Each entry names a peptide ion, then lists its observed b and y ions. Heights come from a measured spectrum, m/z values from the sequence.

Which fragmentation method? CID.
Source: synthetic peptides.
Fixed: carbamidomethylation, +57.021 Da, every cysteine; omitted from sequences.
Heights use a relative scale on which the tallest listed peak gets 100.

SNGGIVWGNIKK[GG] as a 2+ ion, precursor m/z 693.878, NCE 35
261.16:14% [y1], 316.13:3% [b4], 389.25:18% [y2], 429.21:10% [b5], 430.24:2% [y6²⁺]
479.78:1% [y7²⁺], 502.33:8% [y3], 528.28:11% [b6], 536.32:3% [y8²⁺], 563.80:1% [b11²⁺]
564.83:5% [y9²⁺], 593.34:26% [y10²⁺], 616.38:12% [y4], 650.36:3% [y11²⁺], 673.40:75% [y5]
714.36:7% [b7], 771.38:3% [b8], 859.48:100% [y6], 885.42:2% [b9], 958.55:70% [y7]
998.51:9% [b10], 1071.63:4% [y8], 1126.60:10% [b11], 1128.65:3% [y9], 1185.67:4% [y10]

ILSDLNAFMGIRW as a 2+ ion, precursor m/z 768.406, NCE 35
227.18:4% [b2], 314.21:3% [b3], 361.20:54% [y2], 405.21:2% [y6²⁺], 429.23:10% [b4]
440.73:1% [y7²⁺], 474.28:9% [y3], 497.75:3% [y8²⁺], 531.30:66% [y4], 542.32:12% [b5]
554.29:3% [y9²⁺], 611.81:3% [y10²⁺], 655.32:27% [y11²⁺], 656.36:25% [b6], 662.34:49% [y5]
666.36:100% [b12²⁺], 711.86:19% [y12²⁺], 727.40:17% [b7], 809.41:57% [y6], 874.47:18% [b8]
880.45:34% [y7], 994.49:46% [y8], 1005.51:21% [b9], 1062.53:10% [b10], 1107.58:12% [y9]
1175.61:39% [b11], 1222.60:9% [y10], 1309.64:51% [y11], 1331.71:12% [b12]

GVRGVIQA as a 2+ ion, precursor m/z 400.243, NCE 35
218.11:9% [y2], 291.69:2% [b6²⁺], 313.20:2% [b3], 322.20:2% [y6²⁺], 331.20:5% [y3]
355.72:100% [b7²⁺], 370.22:1% [b4], 469.29:8% [b5], 487.29:1% [y5], 582.37:24% [b6]
710.43:2% [b7]

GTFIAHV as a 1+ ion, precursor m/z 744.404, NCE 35
255.15:25% [y2], 306.14:1% [b3], 326.18:17% [y3], 419.23:2% [b4], 439.27:7% [y4]
490.27:5% [b5], 586.33:6% [y5], 627.32:100% [b6]

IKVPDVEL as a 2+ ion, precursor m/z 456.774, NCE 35
132.10:9% [y1], 219.66:4% [b4²⁺], 242.19:57% [b2], 261.14:11% [y2], 326.71:6% [b6²⁺]
341.25:37% [b3], 360.21:5% [y3], 391.23:67% [b7²⁺], 400.23:9% [y7²⁺], 438.31:18% [b4]
475.24:5% [y4], 553.33:8% [b5], 572.29:61% [y5], 652.40:40% [b6], 671.36:100% [y6]
781.45:100% [b7], 799.46:12% [y7]

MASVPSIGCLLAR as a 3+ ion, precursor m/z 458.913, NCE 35
175.12:16% [y1], 180.12:2% [y3²⁺], 203.08:3% [b2], 236.67:11% [y4²⁺], 246.16:69% [y2]
316.68:29% [y5²⁺], 345.19:50% [y6²⁺], 359.24:90% [y3], 389.19:40% [b4], 401.73:18% [y7²⁺]
445.25:10% [y8²⁺], 472.32:54% [y4], 486.24:10% [b5], 493.78:100% [y9²⁺], 543.31:2% [y10²⁺]
573.27:20% [b6], 586.83:4% [y11²⁺], 622.34:4% [y12²⁺], 632.35:43% [y5], 686.35:10% [b7]
689.38:69% [y6], 743.38:3% [b8], 802.46:5% [y7], 903.41:4% [b9], 1016.49:1% [b10]

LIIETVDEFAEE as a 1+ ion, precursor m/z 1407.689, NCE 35
469.30:2% [b4], 570.35:4% [b5], 669.42:20% [b6], 739.28:2% [y6], 784.45:13% [b7]
838.35:4% [y7], 913.49:41% [b8], 939.39:9% [y8], 1060.56:62% [b9], 1068.44:10% [y9]
1131.59:62% [b10], 1181.52:11% [y10], 1260.64:100% [b11], 1294.60:3% [y11]